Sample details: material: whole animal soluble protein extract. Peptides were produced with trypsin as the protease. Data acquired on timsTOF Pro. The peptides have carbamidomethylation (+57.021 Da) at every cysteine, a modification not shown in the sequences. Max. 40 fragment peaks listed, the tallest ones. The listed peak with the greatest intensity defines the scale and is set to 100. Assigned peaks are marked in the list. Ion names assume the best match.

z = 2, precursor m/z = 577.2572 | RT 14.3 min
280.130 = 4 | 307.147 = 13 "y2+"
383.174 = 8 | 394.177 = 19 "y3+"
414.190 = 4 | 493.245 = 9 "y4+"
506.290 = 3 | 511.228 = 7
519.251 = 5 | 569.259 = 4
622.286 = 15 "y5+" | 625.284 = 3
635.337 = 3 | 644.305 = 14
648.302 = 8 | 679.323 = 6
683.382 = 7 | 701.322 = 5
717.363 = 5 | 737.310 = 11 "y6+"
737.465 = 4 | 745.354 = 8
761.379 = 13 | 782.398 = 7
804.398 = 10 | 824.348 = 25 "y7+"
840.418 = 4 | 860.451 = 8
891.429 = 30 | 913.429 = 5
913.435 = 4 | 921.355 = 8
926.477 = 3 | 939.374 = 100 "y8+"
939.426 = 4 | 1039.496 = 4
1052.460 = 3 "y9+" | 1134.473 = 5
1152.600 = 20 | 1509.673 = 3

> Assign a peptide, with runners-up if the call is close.
TIDSDEVSCK (prob. 99%)

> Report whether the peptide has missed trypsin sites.
No site was missed.

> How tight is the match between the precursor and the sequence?
theoretical_mz=577.2557; error=+2.6 ppm.

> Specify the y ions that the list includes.
y2, y3, y4, y5, y6, y7, y8 and y9.

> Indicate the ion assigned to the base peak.
m/z 939.374 is y8+: the last 8 residues (DSDEVSCK), charge 1+.